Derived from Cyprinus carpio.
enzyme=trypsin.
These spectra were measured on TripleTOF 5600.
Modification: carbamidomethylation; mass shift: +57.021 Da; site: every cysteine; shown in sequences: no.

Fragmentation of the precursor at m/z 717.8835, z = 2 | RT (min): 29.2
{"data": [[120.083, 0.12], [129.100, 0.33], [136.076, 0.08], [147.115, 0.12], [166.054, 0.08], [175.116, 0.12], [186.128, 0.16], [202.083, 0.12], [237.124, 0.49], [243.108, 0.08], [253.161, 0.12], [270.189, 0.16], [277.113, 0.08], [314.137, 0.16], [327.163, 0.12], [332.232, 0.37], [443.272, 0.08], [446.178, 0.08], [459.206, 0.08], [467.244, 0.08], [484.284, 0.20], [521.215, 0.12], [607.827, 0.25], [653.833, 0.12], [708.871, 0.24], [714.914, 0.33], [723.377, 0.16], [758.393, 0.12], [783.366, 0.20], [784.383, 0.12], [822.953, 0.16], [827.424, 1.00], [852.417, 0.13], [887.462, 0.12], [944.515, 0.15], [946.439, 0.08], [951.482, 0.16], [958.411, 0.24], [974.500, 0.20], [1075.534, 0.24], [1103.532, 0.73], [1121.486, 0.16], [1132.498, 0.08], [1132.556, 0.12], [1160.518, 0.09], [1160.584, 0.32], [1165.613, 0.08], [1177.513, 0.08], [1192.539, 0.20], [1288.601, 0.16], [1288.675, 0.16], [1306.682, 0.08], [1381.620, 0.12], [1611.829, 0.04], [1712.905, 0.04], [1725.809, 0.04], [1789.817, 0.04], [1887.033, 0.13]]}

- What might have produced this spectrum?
  LRVDVEDFEGKK
Probability correct: 99%
Runners-up: none close

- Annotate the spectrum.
  120.083 [imm. F] | 147.115 [y1+] | 253.161 [b2-NH3+] | 270.189 [b2+] | 332.232 [y3+] | 443.272 [y4-H2O+] | 467.244 [y8-H2O++] | 484.284 [b4+] | 708.871 [precursor-H2O++] | 723.377 [y6+] | 827.424 [b7+] | 852.417 [y7+] | 951.482 [y8+] | 974.500 [b8+] | 1103.532 [b9+] | 1160.584 [b10+] | 1288.675 [b11+]